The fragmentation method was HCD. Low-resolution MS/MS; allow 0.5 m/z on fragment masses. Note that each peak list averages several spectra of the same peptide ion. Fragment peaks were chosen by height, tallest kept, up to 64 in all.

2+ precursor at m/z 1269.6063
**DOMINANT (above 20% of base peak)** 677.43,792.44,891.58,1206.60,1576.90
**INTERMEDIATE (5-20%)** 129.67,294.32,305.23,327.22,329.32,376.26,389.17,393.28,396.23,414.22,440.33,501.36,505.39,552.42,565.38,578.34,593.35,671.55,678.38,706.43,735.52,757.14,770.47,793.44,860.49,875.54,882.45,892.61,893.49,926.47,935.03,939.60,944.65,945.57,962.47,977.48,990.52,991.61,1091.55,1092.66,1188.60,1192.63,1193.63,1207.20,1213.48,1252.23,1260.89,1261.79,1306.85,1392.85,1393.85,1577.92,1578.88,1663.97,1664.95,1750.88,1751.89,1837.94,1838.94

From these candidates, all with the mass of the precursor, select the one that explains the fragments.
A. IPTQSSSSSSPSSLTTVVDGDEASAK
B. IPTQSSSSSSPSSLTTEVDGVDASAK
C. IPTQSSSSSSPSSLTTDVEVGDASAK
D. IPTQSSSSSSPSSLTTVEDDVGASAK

A; IPTQSSSSSSPSSLTTVVDGDEASAK. Ion types: b and y; matched: 18 for A, 14 for B, 14 for C and 15 for D.

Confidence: 99%
Labelled peaks:
m/z 891.58: y9
m/z 1576.90: y16
m/z 677.43: y7
m/z 792.44: y8
m/z 1577.92: y16 isotope
m/z 1192.63: y12
m/z 1091.55: y11
m/z 305.23: y3
m/z 678.38: y7 isotope
m/z 505.39: y5
m/z 892.61: y9 isotope
m/z 944.65: b10-H2O
m/z 990.52: y10
m/z 1193.63: y12 isotope
m/z 1392.85: y14
m/z 1213.48: y25 2+
m/z 1663.97: y17
m/z 793.44: y8 isotope
m/z 962.47: b10
m/z 875.54: b9
m/z 294.32: b3-H2O
m/z 1092.66: y11 isotope
m/z 1750.88: y18
m/z 1260.89: parent-H2O 2+
m/z 1837.94: y19
m/z 376.26: y4
m/z 440.33: b4
m/z 1664.95: y17 isotope
m/z 770.47: b8-H2O
m/z 1751.89: y18 isotope
m/z 1838.94: y19 isotope
m/z 1393.85: y14 isotope